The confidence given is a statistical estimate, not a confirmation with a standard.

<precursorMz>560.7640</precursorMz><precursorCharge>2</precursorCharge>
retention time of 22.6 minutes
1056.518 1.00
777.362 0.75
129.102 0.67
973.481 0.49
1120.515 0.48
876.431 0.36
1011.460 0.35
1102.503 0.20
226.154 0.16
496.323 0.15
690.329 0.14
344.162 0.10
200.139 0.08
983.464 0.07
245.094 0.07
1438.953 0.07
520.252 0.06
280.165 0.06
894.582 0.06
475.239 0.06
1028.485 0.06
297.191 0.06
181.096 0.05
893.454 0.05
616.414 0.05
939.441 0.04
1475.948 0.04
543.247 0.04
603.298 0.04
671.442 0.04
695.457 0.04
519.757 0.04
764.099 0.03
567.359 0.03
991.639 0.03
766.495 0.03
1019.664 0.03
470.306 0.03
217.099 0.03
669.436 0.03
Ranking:
#1 M(ox)PVSSQHRY - confident
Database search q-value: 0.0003 | Source protein: RAF proto-oncogene serine/threonine-protein kinase (RAF1, P04049) | Protein positions: 224-232 | Neutral mass: 1119.513 Da | Order taken from the database: H7-R8
Peak labels:
777.362	y6
973.481	y8
1120.515	precursor
876.431	y7
690.329	y5
344.162	b3
245.094	b2
280.165	b3-64
475.239	y3
181.096	b2-64
939.441	b8
603.298	y4
217.099	a2

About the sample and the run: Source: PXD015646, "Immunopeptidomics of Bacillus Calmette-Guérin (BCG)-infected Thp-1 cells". Conditions of this sample: organism: Homo sapiens infected with Mycobacterium bovis BCG; strain: THP-1; material: macrophage-like cells (PMA-differentiated); treatment: infection with BCG-GFP; extract: HLA class I-bound peptides (W6/32 immunoprecipitation); fraction: pooled odd HPLC fractions. Note that the peptides were measured with no protease digestion. Measured on Orbitrap Fusion Lumos.